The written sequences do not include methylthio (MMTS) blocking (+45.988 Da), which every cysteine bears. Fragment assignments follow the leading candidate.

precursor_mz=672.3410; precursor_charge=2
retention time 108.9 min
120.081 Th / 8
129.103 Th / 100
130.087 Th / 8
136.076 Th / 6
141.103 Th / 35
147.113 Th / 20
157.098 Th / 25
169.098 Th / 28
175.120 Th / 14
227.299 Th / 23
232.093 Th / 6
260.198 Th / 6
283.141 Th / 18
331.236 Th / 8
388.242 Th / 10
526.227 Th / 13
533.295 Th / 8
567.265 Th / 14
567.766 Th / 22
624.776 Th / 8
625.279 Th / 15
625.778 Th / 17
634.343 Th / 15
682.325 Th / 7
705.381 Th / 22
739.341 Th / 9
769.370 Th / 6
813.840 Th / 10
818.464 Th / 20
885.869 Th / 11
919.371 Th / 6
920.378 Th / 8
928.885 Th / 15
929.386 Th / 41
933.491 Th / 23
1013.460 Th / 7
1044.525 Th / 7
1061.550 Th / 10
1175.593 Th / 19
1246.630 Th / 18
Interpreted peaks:
129.103,y1-H2O
130.087,y1-NH3
141.103,a2
147.113,y1
169.098,b2
260.198,y2
283.141,b3
331.236,y3
526.227,b5
533.295,y5
634.343,y6
705.381,y7
818.464,y8
933.491,y9
1013.460,b10
1044.525,y10-NH3
1061.550,y10
1175.593,y11
1246.630,y12
Proposed peptides:
1. PANQDLATSDAIK | 50%
2. PANQDIATSDAIK | 50%
These differ only by I and L, which have the same mass.
Observed mass: 1342.667 Da

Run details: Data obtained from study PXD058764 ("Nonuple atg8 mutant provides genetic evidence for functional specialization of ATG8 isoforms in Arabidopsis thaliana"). The sample was taken from Arabidopsis thaliana. The sample: strain: Col-0; material: seedlings, 7-day-old; extract: streptavidin pull-down of biotinylated proteins, on-bead trypsin digest. Protease: trypsin. For these measurements the instrument was Orbitrap Exploris 480 and fragmentation was done by HCD.